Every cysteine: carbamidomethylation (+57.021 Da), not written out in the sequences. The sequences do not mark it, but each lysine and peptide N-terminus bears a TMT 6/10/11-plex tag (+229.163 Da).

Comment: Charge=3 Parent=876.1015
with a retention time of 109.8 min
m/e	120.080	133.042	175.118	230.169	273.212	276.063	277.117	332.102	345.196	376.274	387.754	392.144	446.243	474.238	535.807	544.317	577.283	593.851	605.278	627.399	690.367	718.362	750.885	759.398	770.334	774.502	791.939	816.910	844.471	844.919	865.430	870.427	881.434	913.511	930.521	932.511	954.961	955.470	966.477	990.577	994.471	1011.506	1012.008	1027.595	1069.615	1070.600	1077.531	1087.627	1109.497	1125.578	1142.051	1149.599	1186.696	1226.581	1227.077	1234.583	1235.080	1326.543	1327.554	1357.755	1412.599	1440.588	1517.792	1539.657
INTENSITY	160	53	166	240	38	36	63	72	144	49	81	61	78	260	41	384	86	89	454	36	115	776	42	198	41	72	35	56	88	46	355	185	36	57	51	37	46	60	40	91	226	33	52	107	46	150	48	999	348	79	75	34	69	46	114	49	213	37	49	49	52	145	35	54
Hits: {"DEMIFEDCGNVPSEIKER": 0.99}
Elemental formula: C106[13C]8H182N26[15N]2O38S2
Precursor mass error: +0.2 ppm
Cleavages seen: 14 of 17
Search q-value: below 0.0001
Protein: Sodium/potassium-transporting ATPase subunit beta (ATP1B1, A0ABI7W9M3)
Precursor neutral mass: 2625.283 Da
Order taken from the database: S13-E14, I15-E17
Annotated peaks:
Imm-F	120.080
Imm-C(cam)	133.042
y1	175.118
cleaved tag	230.169
internal DC	276.063
internal FE	277.117
internal CGN	332.102
b1	345.196
y4 2+	387.754
internal FED	392.144
a2	446.243
b2	474.238
y7-NH3 2+	535.807
y7 2+	544.317
a3	577.283
y8 2+	593.851
b3	605.278
a4	690.367
b4	718.362
y11-NH3 2+	750.885
y11 2+	759.398
y4	774.502
y12 2+	816.910
b5	865.430
precursor-NH3 3+	870.427
y13 2+	881.434
internal PSEIKE	913.511
y14 2+	954.961
y14 2+ M+1	955.470
a6	966.477
y6	990.577
b6	994.471
y15 2+	1011.506
y15 2+ M+1	1012.008
y7-H2O	1069.615
y7-NH3	1070.600
y7	1087.627
b7	1109.497
y8	1186.696
b17 2+	1226.581
b17 2+ M+1	1227.077
b9	1326.543
b9 M+1	1327.554
y10	1357.755
a10	1412.599
b10	1440.588
y11	1517.792
b11	1539.657

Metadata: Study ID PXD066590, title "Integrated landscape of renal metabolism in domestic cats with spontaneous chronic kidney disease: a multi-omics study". The sample derives from Felis catus. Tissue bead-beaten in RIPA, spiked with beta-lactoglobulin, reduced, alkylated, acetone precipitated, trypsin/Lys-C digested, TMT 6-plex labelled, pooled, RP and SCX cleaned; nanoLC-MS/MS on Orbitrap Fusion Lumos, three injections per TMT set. Sample details: material: kidney cortex. Peptides were produced with trypsin as the protease. Note that the instrument was Orbitrap Fusion Lumos.